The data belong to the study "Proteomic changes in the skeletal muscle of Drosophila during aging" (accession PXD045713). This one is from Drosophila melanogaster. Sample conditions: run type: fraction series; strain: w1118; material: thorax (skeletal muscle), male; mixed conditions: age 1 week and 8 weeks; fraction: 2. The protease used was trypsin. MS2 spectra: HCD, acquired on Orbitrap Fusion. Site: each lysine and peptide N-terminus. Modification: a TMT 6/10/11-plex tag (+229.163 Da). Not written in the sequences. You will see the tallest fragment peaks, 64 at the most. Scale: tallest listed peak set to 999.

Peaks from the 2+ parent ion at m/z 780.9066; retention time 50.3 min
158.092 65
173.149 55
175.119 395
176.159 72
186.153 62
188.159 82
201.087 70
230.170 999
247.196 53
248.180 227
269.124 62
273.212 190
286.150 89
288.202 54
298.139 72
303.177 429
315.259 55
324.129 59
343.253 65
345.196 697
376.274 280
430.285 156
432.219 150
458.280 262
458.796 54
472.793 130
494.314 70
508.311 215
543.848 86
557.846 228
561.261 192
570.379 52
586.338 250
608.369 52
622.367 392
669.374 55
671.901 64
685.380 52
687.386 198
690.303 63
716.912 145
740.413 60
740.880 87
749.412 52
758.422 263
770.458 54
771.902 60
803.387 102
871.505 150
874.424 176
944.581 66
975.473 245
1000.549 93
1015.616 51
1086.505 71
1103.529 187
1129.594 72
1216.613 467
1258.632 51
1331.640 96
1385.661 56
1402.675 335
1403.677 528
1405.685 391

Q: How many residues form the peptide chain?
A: Residue count: 11.

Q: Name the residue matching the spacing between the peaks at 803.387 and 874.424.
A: The distance between the peaks is 71.037, which fits the residue mass of alanine (A), 71.037.

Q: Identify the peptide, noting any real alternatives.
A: DIQTALEEEQR (99%)

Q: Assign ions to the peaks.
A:
| m/z | ion |
|---|---|
| 158.092 | y1-NH3 |
| 175.119 | y1 |
| 230.170 | whole tag |
| 286.150 | y2-NH3 |
| 303.177 | y2 |
| 345.196 | b1 |
| 430.285 | a2 |
| 432.219 | y3 |
| 458.280 | b2 |
| 561.261 | y4 |
| 586.338 | b3 |
| 669.374 | b4-H2O |
| 687.386 | b4 |
| 690.303 | y5 |
| 740.413 | b5-H2O |
| 758.422 | b5 |
| 771.902 | precursor-H2O++ |
| 803.387 | y6 |
| 871.505 | b6 |
| 874.424 | y7 |
| 975.473 | y8 |
| 1000.549 | b7 |
| 1086.505 | y9-NH3 |
| 1103.529 | y9 |
| 1129.594 | b8 |
| 1216.613 | y10 |
| 1258.632 | b9 |

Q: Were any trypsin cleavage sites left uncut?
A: Count: 0.